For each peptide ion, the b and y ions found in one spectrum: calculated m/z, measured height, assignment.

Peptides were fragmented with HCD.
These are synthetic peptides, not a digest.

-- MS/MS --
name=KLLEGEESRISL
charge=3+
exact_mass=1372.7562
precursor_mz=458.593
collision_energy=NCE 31
m/z	Abund	annotation
132.102	100	y1
219.134	30	y2
242.186	10	b2
355.270	30	b3
484.313	19	b4
488.319	17	y4
521.780	42	b9²⁺
541.334	27	b5
575.351	95	y5
621.838	23	b11²⁺
670.377	27	b6
704.394	98	y6

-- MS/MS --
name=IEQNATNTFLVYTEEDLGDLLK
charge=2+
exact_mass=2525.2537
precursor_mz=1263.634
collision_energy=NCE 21
m/z	Abund	annotation
371.193	6	b3
485.235	5	b4
545.329	6	y5
556.273	9	b5
657.320	6	b6
658.413	10	y6
771.363	10	b7
872.411	12	b8
902.483	8	y8
1019.479	9	b9
1031.526	9	y9
1132.563	40	b10
1132.573	40	y10
1142.571	29	y20²⁺
1231.632	36	b11
1295.637	100	y11
1394.695	38	b12
1394.705	38	y12
1507.789	27	y13
1654.857	17	y14
1755.905	13	y15
1869.948	9	y16
1970.996	16	y17
1981.939	6	b17

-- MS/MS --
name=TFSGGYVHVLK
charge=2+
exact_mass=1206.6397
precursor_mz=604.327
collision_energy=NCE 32
m/z	Abund	annotation
147.113	9	y1
249.123	44	b2
260.197	11	y2
336.155	6	b3
359.265	6	y3
379.732	1	y6²⁺
393.177	1	b4
408.242	3	y7²⁺
425.198	1	b8²⁺
436.753	5	y8²⁺
450.198	1	b5
480.269	16	y9²⁺
496.324	20	y4
553.803	7	y10²⁺
595.393	7	y5
712.330	1	b7
758.456	5	y6
815.477	9	y7
849.389	3	b8
872.499	27	y8
948.457	3	b9
959.531	100	y9
1061.542	2	b10
1106.599	2	y10

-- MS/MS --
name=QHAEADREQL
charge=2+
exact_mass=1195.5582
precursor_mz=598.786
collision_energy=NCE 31
m/z	Abund	annotation
266.125	9	b2
337.162	4	b3
469.210	3	b8²⁺
533.239	10	b9²⁺
534.757	22	y9²⁺
545.304	13	y4
660.331	10	y5
731.368	27	y6
860.411	39	y7
931.448	100	y8

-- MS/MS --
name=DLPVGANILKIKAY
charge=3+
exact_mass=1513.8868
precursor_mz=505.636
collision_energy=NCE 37
m/z	Abund	annotation
182.081	65	y1
229.118	42	b2
253.118	39	y2
311.700	5	y5²⁺
326.171	6	b3
368.242	5	y6²⁺
381.213	78	y3
424.784	3	y7²⁺
481.805	19	y8²⁺
494.297	38	y4
517.324	12	y9²⁺
545.835	100	y10²⁺
595.369	48	y11²⁺
622.392	71	y5
643.895	25	y12²⁺
735.476	57	y6
848.560	11	y7
962.603	9	y8
1033.641	3	y9
1090.662	22	y10
1189.730	4	y11

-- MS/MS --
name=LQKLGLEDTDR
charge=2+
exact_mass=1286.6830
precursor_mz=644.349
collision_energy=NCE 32
m/z	Abund	annotation
175.119	22	y1
242.150	47	b2
290.146	1	y2
370.245	9	b3
391.194	20	y3
483.329	25	b4
506.221	10	y4
523.777	57	y9²⁺
540.350	3	b5
587.807	6	y10²⁺
635.263	15	y5
653.434	2	b6
748.347	12	y6
782.477	1	b7
805.369	100	y7
897.504	1	b8
918.453	80	y8
1046.548	52	y9
1113.579	2	b10
1174.606	1	y10

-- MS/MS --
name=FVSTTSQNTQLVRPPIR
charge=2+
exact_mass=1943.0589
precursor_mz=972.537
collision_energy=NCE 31
m/z	Abund	annotation
175.119	72	y1
247.144	25	b2
482.309	100	y4
737.478	13	y6
805.952	13	y14²⁺
849.468	37	y15²⁺
1079.668	10	y9
1462.765	44	b13
1769.954	16	b16

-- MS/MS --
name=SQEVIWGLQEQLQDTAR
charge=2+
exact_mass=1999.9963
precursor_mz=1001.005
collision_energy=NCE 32
m/z	Abund	annotation
216.098	40	b2
345.140	55	b3
347.204	17	y3
444.209	42	b4
462.231	7	y4
557.293	11	b5
590.289	9	y5
703.373	8	y6
800.394	6	b7
831.432	14	y7
960.474	23	y8
1088.533	29	y9
1201.617	20	y10
1258.639	100	y11
1444.718	98	y12
1557.802	41	y13
1656.870	10	y14